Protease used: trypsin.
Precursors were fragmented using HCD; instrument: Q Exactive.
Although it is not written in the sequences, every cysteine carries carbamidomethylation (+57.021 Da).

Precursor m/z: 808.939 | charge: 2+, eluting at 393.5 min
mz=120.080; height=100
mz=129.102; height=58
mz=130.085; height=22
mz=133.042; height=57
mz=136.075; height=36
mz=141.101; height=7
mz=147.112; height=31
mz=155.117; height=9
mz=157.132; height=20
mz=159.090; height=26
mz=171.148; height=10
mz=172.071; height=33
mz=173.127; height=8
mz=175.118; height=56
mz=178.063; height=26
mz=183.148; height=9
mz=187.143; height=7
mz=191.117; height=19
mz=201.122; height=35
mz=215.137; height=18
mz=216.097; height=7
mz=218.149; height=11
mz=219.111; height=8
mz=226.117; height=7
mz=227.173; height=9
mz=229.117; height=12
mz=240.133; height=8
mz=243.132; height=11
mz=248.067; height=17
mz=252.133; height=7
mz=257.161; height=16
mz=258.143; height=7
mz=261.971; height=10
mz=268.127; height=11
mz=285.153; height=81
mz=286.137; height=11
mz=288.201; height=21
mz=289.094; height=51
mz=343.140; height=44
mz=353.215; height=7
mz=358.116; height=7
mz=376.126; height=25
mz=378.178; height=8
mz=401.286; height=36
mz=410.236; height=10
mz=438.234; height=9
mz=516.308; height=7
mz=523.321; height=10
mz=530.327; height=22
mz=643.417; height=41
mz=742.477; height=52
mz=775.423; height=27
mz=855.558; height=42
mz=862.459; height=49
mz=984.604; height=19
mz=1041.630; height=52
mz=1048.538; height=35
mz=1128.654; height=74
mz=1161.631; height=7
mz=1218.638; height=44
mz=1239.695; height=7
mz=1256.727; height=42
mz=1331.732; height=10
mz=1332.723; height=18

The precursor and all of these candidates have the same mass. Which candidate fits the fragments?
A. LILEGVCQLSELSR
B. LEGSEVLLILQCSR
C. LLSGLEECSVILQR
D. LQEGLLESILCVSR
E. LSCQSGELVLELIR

Answer: E (LSCQSGELVLELIR).

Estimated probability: 0.99
Peaks accounted for:
133.042  imm C(cam)
173.127  a2
175.118  y1
201.122  b2
288.201  y2
343.140  b3-H2O
358.116  int SCQ-H2O
376.126  int SCQ
401.286  y3
530.327  y4
643.417  y5
742.477  y6
855.558  y7
984.604  y8
1041.630  y9
1128.654  y10
1239.695  y11-NH3
1256.727  y11